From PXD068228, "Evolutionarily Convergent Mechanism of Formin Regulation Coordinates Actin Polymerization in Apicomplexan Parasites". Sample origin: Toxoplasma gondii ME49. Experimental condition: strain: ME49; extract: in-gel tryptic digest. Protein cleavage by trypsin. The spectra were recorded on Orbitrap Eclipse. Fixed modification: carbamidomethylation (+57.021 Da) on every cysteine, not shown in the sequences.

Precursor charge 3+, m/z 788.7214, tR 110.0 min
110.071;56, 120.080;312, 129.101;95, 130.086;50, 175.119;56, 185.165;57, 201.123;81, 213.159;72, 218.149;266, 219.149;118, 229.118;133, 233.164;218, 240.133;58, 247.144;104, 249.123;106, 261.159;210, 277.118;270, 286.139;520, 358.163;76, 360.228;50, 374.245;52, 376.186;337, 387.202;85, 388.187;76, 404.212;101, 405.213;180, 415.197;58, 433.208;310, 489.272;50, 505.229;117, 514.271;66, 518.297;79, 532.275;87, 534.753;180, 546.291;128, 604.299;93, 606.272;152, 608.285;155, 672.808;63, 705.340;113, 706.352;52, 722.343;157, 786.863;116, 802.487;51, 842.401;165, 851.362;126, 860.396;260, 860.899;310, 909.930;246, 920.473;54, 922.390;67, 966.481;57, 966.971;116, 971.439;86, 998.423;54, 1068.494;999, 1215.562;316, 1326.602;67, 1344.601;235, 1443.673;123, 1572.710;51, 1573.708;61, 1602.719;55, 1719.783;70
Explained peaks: y2+ +AK = 218.149; y4+ +AD = 404.212; y6+ +SD = 606.272; y7+ +V = 705.340; y8+ +H = 842.401; y9+ +E = 971.439; y10+ +P = 1068.494; y10++ = 534.753; y11+ +F = 1215.562; y11++ = 608.285; y12+ +E = 1344.601; y12++ = 672.808; y13+ +V = 1443.673; y13++ = 722.343; y14+ +E = 1572.710; y14++ = 786.863; y15+ +F = 1719.783; y15++ = 860.396; y16++ +V = 909.930; y17++ +I = 966.481; b3+ +GDL = 286.139; b4+ +F = 433.208; b5+ +I = 546.291; y1-H2O+ = 129.101; y1-NH3+ = 130.086; y2-NH3+ = 201.123; y12-H2O+ = 1326.602; b4-H2O+ = 415.197; a4+ = 405.213; a5+ = 518.297; internal-IV-CO = 185.165; internal-IV = 213.159; internal-VF-CO = 219.149; internal-DL = 229.118; internal-LF-CO = 233.164; internal-VF = 247.144; internal-FE-CO = 249.123; internal-LF = 261.159; internal-FE = 277.118; internal-EVE = 358.163; internal-FIV = 360.228; internal-LFI = 374.245; internal-DLF = 376.186; internal-DLFI = 489.272; internal-FEVE = 505.229; Imm-H = 110.071; Imm-F = 120.080; y15++ isotope = 860.899; y14+ isotope = 1573.708
Shortlist:
* GDLFIVFEVEFPEHVSDADAK (0.99)
PTMs: none; Matched intensity: 88%; Bonds covered: 15 of 20; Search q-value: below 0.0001; Protein match: DnaJ family chaperone, putative (TGME49_311240, A0A125YKU4); Protein positions: 339-359; Taxon: Toxoplasma gondii